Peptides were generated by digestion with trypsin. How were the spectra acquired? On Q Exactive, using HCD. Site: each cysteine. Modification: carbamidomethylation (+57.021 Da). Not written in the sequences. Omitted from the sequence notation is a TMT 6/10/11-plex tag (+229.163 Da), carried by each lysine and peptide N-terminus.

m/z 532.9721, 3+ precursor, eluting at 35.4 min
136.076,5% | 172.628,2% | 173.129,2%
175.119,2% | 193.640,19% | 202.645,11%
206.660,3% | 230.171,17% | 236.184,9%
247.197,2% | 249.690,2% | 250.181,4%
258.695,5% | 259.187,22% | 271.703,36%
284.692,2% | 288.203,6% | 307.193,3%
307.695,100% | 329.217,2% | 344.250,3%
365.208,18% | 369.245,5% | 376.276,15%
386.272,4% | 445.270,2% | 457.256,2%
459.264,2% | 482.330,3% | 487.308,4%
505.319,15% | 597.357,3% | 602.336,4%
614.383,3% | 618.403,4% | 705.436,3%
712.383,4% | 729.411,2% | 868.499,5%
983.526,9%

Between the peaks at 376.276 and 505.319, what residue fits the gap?
Observed 129.043, residue mass 129.043, matched to glutamate (E).

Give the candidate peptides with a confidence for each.
RLN[+0.9840]DYSIEK (99%)

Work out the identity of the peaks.
136.076: immonium Y; 193.640: b1²⁺; 230.171: whole tag; 250.181: b2²⁺; 307.695: b3²⁺; 365.208: b4²⁺; 376.276: y1; 386.272: b1; 482.330: b2-NH3; 487.308: y2-H2O; 505.319: y2; 597.357: b3-NH3; 614.383: b3; 618.403: y3; 705.436: y4; 712.383: b4-NH3; 729.411: b4; 868.499: y5; 983.526: y6

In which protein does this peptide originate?
Titin (Ttn, A2ASS6), residues 8761 to 8769.